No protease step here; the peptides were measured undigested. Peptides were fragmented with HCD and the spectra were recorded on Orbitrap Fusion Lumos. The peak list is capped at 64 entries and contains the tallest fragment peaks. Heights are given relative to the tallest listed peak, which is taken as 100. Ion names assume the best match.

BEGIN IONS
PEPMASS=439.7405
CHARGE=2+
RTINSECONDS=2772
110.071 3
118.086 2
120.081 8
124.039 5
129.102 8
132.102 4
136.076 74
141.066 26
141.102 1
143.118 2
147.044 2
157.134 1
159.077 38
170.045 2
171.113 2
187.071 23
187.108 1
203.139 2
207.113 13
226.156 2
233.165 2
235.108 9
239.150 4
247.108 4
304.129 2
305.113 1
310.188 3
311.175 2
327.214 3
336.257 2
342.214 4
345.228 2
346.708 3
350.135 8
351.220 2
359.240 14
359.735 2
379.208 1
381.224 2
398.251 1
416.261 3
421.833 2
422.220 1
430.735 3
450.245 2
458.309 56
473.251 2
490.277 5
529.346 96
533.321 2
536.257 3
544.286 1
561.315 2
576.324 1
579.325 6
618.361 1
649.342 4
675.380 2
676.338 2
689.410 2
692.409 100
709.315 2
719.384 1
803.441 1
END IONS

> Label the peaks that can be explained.
132.102	y1 +I
203.139	y2 +A
359.240	y3 +R
458.309	y4 +V
529.346	y5 +A
692.409	y6 +Y
346.708	y6^2
187.071	b2 +GE
350.135	b3 +Y
676.338	b6 +AVR
342.214	y3-NH3
675.380	y6-NH3
803.441	y7-H2O
159.077	a2
430.735	precursor-H2O^2
143.118	internal AV-CO
171.113	internal AV
207.113	internal YA-CO
235.108	internal YA
327.214	internal AVR
398.251	internal AVRA
490.277	internal YAVR
136.076	imm(Y)

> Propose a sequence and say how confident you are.
GEYAVRAI, probability 99%

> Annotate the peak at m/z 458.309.
The identity of the m/z 458.309 peak is y4: the last 4 residues (VRAI), charge 1+.

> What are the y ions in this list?
y1, y2, y3, y4, y5 and y6.

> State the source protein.
ATP-dependent RNA helicase DDX1 (DDX1, Q92499), residues 494 to 501.